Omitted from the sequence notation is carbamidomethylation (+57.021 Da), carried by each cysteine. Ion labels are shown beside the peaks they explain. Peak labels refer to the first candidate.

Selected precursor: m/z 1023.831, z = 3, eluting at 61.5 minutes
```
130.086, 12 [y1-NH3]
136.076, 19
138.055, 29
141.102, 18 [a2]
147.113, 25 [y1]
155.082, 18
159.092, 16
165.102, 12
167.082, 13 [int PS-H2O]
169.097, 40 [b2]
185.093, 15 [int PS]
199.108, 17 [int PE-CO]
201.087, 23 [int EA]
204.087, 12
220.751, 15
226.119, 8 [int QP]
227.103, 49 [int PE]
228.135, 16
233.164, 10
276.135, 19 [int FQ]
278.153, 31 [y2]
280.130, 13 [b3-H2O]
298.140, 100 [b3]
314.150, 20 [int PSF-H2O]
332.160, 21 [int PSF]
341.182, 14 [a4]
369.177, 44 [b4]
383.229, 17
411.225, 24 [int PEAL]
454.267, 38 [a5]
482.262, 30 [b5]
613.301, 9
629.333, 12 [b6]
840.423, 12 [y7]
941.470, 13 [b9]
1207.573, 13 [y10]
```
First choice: APEALFQPSFLGMESSGIHETTFNSIMK
Conf.: 90%
Modifications: none; Formula: C137H209N33O43S2; Theoretical neutral mass: 3068.4623 Da; Intensity explained: 78%; Bond coverage: 10 of 27; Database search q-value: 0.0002; Neutral mass: 3068.471 Da

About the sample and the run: Derived from Equus caballus. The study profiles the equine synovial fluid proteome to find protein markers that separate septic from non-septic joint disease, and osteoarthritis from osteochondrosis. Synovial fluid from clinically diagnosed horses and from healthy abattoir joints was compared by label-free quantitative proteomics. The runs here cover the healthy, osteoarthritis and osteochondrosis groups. Conditions of this sample: material: synovial fluid; health: healthy; collection: post mortem, abattoir; extract: ProteoMiner low-abundance protein enrichment, on-bead tryptic digest. The protease used was trypsin. MS instrument: Q Exactive.